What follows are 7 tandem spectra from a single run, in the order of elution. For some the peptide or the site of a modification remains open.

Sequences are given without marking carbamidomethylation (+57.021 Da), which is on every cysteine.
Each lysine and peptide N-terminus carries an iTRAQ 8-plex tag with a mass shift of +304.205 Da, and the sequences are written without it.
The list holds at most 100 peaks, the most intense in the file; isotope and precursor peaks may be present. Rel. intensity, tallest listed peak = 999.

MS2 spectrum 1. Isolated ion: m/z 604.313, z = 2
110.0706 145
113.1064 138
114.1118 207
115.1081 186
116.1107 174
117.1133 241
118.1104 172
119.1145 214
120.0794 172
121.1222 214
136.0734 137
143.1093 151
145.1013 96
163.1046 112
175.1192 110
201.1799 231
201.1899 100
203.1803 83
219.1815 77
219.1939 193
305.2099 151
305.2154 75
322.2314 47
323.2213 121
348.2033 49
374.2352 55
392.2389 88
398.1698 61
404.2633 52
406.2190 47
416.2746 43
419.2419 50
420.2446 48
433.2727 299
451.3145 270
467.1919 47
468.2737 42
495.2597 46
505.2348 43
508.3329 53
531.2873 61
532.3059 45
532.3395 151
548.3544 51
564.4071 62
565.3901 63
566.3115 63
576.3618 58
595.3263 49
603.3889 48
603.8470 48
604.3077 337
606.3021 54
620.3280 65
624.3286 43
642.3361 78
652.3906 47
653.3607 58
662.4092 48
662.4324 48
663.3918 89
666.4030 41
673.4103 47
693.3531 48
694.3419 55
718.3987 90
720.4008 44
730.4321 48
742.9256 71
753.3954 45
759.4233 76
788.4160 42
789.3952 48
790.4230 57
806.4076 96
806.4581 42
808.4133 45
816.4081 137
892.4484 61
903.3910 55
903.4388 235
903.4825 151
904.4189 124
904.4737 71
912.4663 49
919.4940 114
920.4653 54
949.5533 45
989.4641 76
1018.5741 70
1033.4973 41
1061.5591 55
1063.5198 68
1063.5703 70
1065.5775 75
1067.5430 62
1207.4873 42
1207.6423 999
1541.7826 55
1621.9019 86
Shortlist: {"SYSFMLR": "fairly confident"}
Calculated mass: 1206.6374 Da
Organism: Arachis hypogaea
Precursor neutral mass: 1206.611 Da
Peak labels: reporter = 113.1064; reporter = 114.1118; reporter = 115.1081; reporter = 116.1107; reporter = 117.1133; reporter = 118.1104; reporter = 119.1145; reporter = 121.1222; immonium Y = 136.0734; y1 = 175.1192; tag ion = 305.2099; b1 = 392.2389; y3 = 419.2419; y4 = 566.3115; precursor-H2O(2+) = 595.3263; b3-H2O = 624.3286; b3 = 642.3361; y5 = 653.3607; b4 = 789.3952; y6 = 816.4081; a5 = 892.4484; b5 = 920.4653; b6 = 1033.4973; precursor = 1207.6423
Another precursor seems to contribute: EGDSLLVMPNK (3+), giving y1 = 451.3145; b3 = 606.3021; y3 = 662.4092; b5 = 806.4076; b6 = 919.4940; b7 = 1018.5741

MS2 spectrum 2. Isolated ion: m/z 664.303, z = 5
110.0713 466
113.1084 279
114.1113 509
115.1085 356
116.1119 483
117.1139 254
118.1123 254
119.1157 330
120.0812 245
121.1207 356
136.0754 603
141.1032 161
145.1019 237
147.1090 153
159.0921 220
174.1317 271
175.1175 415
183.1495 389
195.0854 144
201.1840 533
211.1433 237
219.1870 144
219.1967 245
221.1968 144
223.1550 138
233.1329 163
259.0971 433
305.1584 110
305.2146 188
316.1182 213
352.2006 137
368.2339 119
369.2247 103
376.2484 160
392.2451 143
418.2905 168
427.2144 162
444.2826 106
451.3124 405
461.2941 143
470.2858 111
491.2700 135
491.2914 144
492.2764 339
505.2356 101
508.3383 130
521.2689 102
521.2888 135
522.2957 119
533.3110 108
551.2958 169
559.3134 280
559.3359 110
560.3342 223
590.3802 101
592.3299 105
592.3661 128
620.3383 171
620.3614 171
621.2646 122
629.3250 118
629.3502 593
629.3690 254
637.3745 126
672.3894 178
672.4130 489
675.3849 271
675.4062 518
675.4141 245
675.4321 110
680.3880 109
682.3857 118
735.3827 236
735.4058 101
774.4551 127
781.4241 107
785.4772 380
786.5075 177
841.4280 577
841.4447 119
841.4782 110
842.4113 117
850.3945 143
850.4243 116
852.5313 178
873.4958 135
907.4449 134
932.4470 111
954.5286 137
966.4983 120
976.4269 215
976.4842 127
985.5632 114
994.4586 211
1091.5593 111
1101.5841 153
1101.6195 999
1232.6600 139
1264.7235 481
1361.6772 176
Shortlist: {"RVDPTLDMEADQGDDYTHLPDHGIFR": "fairly confident"}
Calculated mass: 3316.5726 Da
Organism: Arachis hypogaea
Precursor neutral mass: 3316.479 Da
Peak labels: immonium H = 110.0713; reporter = 113.1084; reporter = 114.1113; reporter = 115.1085; reporter = 116.1119; reporter = 117.1139; reporter = 118.1123; reporter = 119.1157; reporter = 121.1207; immonium Y = 136.0754; y1 = 175.1175; y2-NH3 = 305.1584; tag ion = 305.2146; internal-THL = 352.2006; internal-DPTL = 427.2144; b1 = 461.2941; y4 = 492.2764; b7(2+) = 551.2958; y5 = 629.3502; b3 = 675.4062; y7 = 841.4280; b5 = 873.4958; y8 = 954.5286; y9 = 1091.5593; b7 = 1101.6195; b8 = 1232.6600; b9 = 1361.6772

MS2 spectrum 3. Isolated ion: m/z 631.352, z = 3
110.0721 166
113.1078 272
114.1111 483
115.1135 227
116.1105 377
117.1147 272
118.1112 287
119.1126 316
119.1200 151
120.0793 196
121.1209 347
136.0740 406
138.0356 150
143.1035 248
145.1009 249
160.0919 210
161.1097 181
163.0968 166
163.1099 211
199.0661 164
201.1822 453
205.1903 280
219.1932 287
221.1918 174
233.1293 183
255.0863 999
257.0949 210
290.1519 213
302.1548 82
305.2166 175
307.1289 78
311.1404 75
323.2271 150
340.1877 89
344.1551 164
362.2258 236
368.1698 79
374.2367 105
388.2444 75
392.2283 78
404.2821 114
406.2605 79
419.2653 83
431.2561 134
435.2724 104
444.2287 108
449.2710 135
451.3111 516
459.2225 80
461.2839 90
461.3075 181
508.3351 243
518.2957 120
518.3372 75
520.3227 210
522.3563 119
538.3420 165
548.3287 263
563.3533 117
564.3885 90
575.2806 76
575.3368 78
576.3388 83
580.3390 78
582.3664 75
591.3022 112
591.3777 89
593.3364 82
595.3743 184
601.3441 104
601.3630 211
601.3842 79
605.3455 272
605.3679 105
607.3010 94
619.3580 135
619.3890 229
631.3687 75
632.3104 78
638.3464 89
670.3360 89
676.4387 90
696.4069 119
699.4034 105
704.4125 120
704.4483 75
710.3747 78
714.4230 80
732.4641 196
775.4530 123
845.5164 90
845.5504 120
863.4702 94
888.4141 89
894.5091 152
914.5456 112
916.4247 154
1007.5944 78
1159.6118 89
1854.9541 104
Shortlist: {"GVGTILSTYTSGK": "confident"}
Calculated mass: 1891.0876 Da
Precursor neutral mass: 1891.034 Da
Peak labels: reporter = 113.1078; reporter = 114.1111; reporter = 115.1135; reporter = 116.1105; reporter = 117.1147; reporter = 118.1112; reporter = 119.1126; reporter = 119.1200; reporter = 121.1209; immonium Y = 136.0740; tag ion = 305.2166; y4-NH3(2+) = 340.1877; b1 = 362.2258; y1 = 451.3111; b2 = 461.3075; y2 = 508.3351; b3 = 518.3372; a4 = 591.3777; y3 = 595.3743; b4-H2O = 601.3630; b4 = 619.3580; precursor(3+) = 631.3687; y4 = 696.4069; b5-H2O = 714.4230; b5 = 732.4641; b6 = 845.5504; b7-H2O = 914.5456

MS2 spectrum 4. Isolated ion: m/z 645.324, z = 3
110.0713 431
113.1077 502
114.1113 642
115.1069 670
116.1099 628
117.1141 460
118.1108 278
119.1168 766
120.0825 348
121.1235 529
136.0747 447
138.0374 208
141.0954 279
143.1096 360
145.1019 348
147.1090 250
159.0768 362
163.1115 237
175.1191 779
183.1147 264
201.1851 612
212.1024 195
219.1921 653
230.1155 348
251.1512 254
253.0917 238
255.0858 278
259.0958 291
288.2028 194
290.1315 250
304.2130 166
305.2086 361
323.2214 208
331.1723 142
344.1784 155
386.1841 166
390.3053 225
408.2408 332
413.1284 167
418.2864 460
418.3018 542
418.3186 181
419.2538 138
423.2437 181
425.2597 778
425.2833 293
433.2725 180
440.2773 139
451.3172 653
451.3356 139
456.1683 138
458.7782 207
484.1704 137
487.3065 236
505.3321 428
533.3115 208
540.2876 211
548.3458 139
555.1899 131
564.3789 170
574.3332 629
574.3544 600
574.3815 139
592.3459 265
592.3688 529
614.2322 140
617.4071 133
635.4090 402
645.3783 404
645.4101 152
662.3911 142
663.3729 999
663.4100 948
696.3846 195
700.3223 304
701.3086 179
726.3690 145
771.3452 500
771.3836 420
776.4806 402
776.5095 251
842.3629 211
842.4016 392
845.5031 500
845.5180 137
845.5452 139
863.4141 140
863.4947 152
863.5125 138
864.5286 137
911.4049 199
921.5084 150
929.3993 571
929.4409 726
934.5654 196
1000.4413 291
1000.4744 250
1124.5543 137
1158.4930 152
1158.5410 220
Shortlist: {"LSSALSAASAACDHIR": "confident"}
Calculated mass: 1932.9994 Da
Precursor neutral mass: 1932.950 Da
Peak labels: immonium H = 110.0713; reporter = 113.1077; reporter = 114.1113; reporter = 115.1069; reporter = 116.1099; reporter = 117.1141; reporter = 118.1108; reporter = 119.1168; y1 = 175.1191; internal-SAA-H2O = 212.1024; internal-SAA = 230.1155; y2 = 288.2028; y6(2+) = 386.1841; a1 = 390.3053; y3-NH3 = 408.2408; internal-CDH = 413.1284; b1 = 418.3018; y3 = 425.2597; internal-ACDH = 484.1704; b2-H2O = 487.3065; b2 = 505.3321; y4 = 540.2876; a3 = 564.3789; b3-H2O = 574.3544; b3 = 592.3688; a4 = 635.4090; b4 = 663.4100; y5 = 700.3223; y6 = 771.3452; b5 = 776.4806; y7 = 842.4016; b6-H2O = 845.5031; b6 = 863.5125; b6 isotope = 864.5286; y8-H2O = 911.4049; y8 = 929.4409; b7 = 934.5654; y9 = 1000.4744; y11 = 1158.5410

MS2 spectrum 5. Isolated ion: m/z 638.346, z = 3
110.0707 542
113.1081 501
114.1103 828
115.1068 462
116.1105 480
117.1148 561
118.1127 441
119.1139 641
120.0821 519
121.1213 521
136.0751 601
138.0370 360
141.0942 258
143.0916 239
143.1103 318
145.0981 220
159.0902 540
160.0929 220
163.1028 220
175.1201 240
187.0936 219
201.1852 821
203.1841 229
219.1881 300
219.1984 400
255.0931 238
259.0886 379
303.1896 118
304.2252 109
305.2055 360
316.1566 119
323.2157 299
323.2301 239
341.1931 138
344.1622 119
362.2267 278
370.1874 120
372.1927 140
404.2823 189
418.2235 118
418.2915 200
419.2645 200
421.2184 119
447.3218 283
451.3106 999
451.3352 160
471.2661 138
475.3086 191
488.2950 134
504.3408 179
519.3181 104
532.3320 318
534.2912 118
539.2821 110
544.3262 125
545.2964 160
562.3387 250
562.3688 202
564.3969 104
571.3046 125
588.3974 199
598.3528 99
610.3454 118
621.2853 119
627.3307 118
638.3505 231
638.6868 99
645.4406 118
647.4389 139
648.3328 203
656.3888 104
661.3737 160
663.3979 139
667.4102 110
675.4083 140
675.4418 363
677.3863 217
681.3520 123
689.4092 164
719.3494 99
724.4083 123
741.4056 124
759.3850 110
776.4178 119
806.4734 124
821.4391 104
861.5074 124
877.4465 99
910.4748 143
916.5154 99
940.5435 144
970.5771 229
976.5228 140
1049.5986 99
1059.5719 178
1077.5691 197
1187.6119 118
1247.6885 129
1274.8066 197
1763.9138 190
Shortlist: {"GLSIWDTFTHK": "confident"}
Calculated mass: 1912.0668 Da
Organism: Arachis hypogaea
Precursor neutral mass: 1912.016 Da
Peak labels: immonium H = 110.0707; reporter = 113.1081; reporter = 114.1103; reporter = 115.1068; reporter = 116.1105; reporter = 117.1148; reporter = 118.1127; reporter = 119.1139; reporter = 121.1213; immonium W = 159.0902; tag ion = 305.2055; b1 = 362.2267; a2 = 447.3218; y1 = 451.3106; b2 = 475.3086; b3-H2O = 544.3262; b3 = 562.3387; precursor(3+) = 638.3505; precursor(3+) isotope = 638.6868; y3 = 689.4092; y10(2+) = 776.4178; b5 = 861.5074; b6 = 976.5228; b7-H2O = 1059.5719; b7 = 1077.5691

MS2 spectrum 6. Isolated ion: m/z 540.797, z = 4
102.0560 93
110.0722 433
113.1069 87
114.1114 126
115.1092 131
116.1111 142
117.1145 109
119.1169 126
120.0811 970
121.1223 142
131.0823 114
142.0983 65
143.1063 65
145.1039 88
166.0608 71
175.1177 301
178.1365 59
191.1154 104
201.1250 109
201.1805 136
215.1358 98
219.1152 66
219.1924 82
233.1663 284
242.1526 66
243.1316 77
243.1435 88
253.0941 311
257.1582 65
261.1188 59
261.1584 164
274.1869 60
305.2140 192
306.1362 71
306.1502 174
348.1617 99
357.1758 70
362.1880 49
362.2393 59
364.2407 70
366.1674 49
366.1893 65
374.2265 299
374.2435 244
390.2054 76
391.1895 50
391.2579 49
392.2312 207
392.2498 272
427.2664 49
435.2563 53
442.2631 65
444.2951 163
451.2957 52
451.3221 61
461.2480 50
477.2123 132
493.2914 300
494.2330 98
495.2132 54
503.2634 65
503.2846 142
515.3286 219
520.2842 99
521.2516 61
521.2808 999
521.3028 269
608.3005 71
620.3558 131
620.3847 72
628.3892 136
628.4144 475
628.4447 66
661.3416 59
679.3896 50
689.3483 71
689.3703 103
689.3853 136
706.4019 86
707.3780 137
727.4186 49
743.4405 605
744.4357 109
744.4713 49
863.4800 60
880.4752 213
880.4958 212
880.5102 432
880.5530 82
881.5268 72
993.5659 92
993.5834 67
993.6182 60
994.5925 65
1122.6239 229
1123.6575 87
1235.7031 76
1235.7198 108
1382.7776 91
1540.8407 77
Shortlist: {"SEVSAFLEIHDIAGLVR": "confident"}
Calculated mass: 2159.1893 Da
Organism: Arachis hypogaea
Precursor neutral mass: 2159.159 Da
Peak labels: immonium E = 102.0560; immonium H = 110.0722; reporter = 113.1069; reporter = 114.1114; reporter = 115.1092; reporter = 116.1111; reporter = 117.1145; reporter = 119.1169; reporter = 121.1223; y1 = 175.1177; internal-AF-CO = 191.1154; internal-LE-CO = 215.1358; internal-AF = 219.1152; internal-FL-CO = 233.1663; internal-IAG = 242.1526; internal-LE = 243.1316; internal-HD = 253.0941; y2-NH3 = 257.1582; internal-FL = 261.1584; y2 = 274.1869; tag ion = 305.2140; internal-DIAG = 357.1758; internal-FLE = 390.2054; b1 = 392.2498; y4-NH3 = 427.2664; y4 = 444.2951; a2 = 493.2914; internal-EIHD = 495.2132; b2-H2O = 503.2846; y5 = 515.3286; b2 = 521.2808; b3 = 620.3558; y6 = 628.4144; a4 = 679.3896; b4-H2O = 689.3703; b4 = 707.3780; y13(2+) = 727.4186; y7 = 743.4405; y7 isotope = 744.4357; y8-NH3 = 863.4800; y8 = 880.4958; y9 = 993.5834; y9 isotope = 994.5925; y10 = 1122.6239; y11 = 1235.7031; y12 = 1382.7776; y14 = 1540.8407

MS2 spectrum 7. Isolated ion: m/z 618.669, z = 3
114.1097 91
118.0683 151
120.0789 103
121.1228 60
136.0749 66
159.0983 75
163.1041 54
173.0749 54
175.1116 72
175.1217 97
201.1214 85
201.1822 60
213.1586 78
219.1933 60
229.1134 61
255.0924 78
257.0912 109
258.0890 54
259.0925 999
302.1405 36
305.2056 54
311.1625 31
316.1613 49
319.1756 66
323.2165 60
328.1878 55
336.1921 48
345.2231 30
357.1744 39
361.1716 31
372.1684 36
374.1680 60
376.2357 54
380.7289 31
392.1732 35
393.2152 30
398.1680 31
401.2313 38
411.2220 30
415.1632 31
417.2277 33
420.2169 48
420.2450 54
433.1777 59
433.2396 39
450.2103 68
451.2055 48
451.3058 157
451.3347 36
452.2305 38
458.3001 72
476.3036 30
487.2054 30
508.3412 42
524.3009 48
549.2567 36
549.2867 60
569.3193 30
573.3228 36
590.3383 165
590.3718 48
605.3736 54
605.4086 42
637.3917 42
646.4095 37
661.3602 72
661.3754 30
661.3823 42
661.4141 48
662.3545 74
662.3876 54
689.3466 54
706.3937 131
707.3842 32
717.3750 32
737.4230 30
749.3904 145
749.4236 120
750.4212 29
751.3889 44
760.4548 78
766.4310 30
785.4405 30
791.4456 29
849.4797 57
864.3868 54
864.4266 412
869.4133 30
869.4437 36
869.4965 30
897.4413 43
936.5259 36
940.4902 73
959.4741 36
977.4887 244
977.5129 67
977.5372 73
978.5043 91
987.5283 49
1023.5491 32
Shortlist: {"AVDAVASSLYDIGIR": "tentative", "AVDAVASSLYDLGIR": "tentative"}
Precursor neutral mass: 1852.985 Da
Peak labels, assuming the first: reporter = 114.1097; reporter = 121.1228; immonium Y = 136.0749; y1 = 175.1217; y3-NH3 = 328.1878; y3 = 345.2231; b1 = 376.2357; y4 = 458.3001; y5 = 573.3228; b3 = 590.3383; b4 = 661.3823; b5 = 760.4548; y7 = 849.4797; y8 = 936.5259; b8-H2O = 987.5283; y9 = 1023.5491

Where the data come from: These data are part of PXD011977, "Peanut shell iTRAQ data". The sample under study is from Arachis hypogaea. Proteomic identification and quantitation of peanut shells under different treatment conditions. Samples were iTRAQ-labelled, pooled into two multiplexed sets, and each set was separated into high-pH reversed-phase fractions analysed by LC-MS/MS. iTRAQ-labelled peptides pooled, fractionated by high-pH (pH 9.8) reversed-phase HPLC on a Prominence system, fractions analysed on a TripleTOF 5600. Sample conditions: run type: fraction series; material: shell; extract: high-pH reversed-phase peptide fraction; itraq channels: mixed treatment conditions. Proteolysis: trypsin. These spectra were measured on TripleTOF 5600.